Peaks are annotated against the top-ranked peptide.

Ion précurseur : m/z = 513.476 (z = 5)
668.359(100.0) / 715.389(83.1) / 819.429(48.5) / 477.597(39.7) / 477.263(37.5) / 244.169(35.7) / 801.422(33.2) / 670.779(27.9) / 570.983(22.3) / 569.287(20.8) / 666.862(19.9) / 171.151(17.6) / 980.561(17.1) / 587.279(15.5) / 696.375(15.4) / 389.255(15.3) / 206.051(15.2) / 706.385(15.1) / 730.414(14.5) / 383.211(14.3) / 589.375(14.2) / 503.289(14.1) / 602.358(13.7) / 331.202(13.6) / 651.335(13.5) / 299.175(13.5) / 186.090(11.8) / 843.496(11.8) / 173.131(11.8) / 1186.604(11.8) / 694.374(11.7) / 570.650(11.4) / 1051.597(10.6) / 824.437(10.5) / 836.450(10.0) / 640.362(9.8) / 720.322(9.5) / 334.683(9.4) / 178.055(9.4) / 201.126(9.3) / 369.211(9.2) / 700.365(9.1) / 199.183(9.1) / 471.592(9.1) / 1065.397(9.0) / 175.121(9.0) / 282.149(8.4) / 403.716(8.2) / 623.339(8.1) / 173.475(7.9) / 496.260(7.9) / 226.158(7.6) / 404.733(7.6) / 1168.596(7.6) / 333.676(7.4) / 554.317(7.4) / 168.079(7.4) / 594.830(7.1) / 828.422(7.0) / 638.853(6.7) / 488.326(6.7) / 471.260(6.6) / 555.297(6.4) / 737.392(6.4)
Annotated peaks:
* 244.169 = y2
* 331.202 = y3
* 503.289 = y5
* 602.358 = y6
* 730.414 = y7
* 843.496 = y8
* 980.561 = y9
* 1051.597 = y10
* 594.830 = y11²⁺
* 666.862 = y13²⁺
* 715.389 = y14²⁺
* 477.263 = y14³⁺
* 554.317 = b5
* 668.359 = b6
* 334.683 = b6²⁺
* 383.211 = b7²⁺
* 836.450 = b8
* 226.158 = y2-H2O
* 706.385 = y14-H2O²⁺
* 651.335 = b6-NH3
* 819.429 = b8-NH3
* 640.362 = a6
* 173.131 = internal VT-CO
* 186.090 = internal QG
* 201.126 = internal VT
* 299.175 = internal QGL
* 587.279 = internal PGSHAH
* 477.597 = y14³⁺+i
Likeliest peptide: VGLHFNPAQGLPGSHAHLQVTASPK
How sure: 99%
Chemical formula: C115H179N35O32; Monoisotopic mass: 2562.3455 Da; Explained intensity: 60%; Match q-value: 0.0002; Measured neutral mass: 2562.344 Da

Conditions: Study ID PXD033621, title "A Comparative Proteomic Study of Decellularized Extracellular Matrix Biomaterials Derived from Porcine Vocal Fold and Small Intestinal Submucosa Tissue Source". Taxon: Sus scrofa. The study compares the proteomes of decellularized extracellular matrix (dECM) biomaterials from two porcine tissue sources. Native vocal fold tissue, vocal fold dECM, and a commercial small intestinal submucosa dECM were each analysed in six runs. Conditions of this sample: material: small intestinal submucosa; treatment: decellularized (commercial). Proteolysis: trypsin. Mass spectrometer used: Orbitrap Fusion.